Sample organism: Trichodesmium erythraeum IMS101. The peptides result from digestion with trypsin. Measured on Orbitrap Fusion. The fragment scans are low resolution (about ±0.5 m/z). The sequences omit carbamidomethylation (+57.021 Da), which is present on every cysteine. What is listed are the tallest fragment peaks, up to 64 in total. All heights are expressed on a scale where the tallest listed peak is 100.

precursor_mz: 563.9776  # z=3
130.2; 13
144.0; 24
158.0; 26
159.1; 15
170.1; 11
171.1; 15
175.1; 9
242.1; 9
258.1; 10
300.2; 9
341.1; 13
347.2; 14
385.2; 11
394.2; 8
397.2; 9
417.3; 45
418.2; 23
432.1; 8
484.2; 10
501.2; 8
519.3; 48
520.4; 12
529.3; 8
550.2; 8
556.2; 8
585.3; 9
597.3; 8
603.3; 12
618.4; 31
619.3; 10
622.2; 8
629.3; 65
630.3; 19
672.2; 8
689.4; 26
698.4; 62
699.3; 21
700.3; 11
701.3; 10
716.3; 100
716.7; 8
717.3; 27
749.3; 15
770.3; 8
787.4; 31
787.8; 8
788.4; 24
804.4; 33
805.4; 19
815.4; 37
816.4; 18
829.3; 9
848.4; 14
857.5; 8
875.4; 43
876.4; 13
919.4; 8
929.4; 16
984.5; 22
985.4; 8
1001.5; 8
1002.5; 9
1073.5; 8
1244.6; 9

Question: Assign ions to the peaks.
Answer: {"716.3": "b6", "629.3": "b5", "698.4": "b6-H2O", "519.3": "y5", "417.3": "b3", "875.4": "y9", "815.4": "b7", "804.4": "y8", "618.4": "y6", "787.4": "a7 or y8-NH3", "689.4": "y7", "984.5": "b9-NH3", "630.3": "b5 M+1", "805.4": "y8 M+1", "816.4": "b7 M+1", "347.2": "y3", "876.4": "y9 M+1", "520.4": "y5 M+1", "619.3": "y6 M+1", "258.1": "b4^2", "242.1": "a2 or y2-H2O", "1001.5": "b9", "501.2": "b9^2 or y5-H2O", "985.4": "b9-NH3 M+1", "672.2": "b13^2"}

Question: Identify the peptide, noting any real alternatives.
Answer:
  RLFPDSVADAVTASLK (99%)